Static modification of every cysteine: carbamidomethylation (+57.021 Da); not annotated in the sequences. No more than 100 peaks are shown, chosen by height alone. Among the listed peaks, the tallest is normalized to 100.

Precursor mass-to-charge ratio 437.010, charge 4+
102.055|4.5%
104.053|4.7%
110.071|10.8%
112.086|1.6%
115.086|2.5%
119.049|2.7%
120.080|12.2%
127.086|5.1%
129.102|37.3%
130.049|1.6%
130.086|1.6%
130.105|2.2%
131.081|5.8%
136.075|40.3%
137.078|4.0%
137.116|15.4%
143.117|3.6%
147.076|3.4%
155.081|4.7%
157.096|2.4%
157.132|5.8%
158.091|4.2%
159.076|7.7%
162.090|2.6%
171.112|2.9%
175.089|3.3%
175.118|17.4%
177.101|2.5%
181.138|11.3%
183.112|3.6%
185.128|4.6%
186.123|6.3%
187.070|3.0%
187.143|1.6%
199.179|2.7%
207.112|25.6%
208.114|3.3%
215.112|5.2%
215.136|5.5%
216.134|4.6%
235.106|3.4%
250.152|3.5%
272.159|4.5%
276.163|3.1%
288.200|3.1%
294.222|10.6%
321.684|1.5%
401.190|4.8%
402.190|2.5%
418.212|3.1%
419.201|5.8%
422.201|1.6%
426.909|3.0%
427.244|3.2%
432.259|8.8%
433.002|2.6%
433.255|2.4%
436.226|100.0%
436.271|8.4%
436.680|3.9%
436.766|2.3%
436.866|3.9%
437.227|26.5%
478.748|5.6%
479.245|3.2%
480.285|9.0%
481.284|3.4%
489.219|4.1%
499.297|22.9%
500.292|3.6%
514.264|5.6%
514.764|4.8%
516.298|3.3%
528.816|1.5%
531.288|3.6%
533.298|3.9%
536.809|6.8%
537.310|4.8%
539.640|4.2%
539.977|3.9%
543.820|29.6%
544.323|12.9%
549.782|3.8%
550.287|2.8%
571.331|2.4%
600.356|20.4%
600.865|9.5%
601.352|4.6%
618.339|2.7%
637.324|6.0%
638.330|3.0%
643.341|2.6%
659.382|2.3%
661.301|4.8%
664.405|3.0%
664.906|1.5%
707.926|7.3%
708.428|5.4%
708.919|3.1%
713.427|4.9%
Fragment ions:
ion	m/z
immonium M	104.053
immonium R-NH3	112.086
y1-NH3	158.091
y1	175.118
b2-NH3	183.112
y2	276.163
b6-NH3++	321.684
b4-NH3	401.190
b4-NH3 isotope	402.190
b4	418.212
y4	432.259
y5	533.298
y15+++	539.640
y15+++ isotope	539.977
y10++	543.820
y10++ isotope	544.323
y11++	600.356
b6	659.382
y12++	664.405
y12++ isotope	664.906
y13++	707.926
y13++ isotope	708.428
Leading candidate: KAMSKLGLRQVTGVTR
Est. probability: 0.99
Formula: C74H137N25O21S
Theoretical neutral mass: 1744.0142 Da
Intensity explained: 21%
Protein: Nascent polypeptide-associated complex subunit alpha (NACA, Q13765)
Taxon: Homo sapiens
Measured neutral mass: 1744.011 Da
Order not fixed by the main ion series: A2-M3, G7-V11, G13-V14

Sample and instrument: The sample was prepared from Homo sapiens. Conditions of this sample: material: cell lysate; method: SILAC, Q Exactive; silac pair: MCF-10A vs MCF-7. The protease here was trypsin. Precursors were fragmented using HCD.